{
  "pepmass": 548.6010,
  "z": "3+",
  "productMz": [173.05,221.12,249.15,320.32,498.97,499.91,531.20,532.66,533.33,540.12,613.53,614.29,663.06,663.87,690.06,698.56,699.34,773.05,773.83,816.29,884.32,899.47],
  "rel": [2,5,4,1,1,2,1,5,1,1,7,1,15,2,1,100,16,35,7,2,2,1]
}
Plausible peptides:
  VC[Methylthio]AVNIHQLNPC[Methylthio]IK | 90%
Monoisotopic mass: 1642.7816 Da
Mass error: -0.2 ppm
Cleavages seen: 5 of 13
Precursor neutral mass: 1642.781 Da
Matched peaks: 499.91 is y8^2, 613.53 is y10^2, 663.06 is y11^2, 698.56 is y12^2, 773.05 is y13^2, 249.15 is b2, 221.12 is a2

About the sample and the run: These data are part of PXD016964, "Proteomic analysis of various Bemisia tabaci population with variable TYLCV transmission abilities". The biological source of the sample is Bemisia tabaci. Sample details: material: whole adult insects; medium: cotton seedlings. Enzyme: trypsin. Data acquired on LTQ Orbitrap Velos. Fragment masses are of low resolution, good to about 0.5 m/z.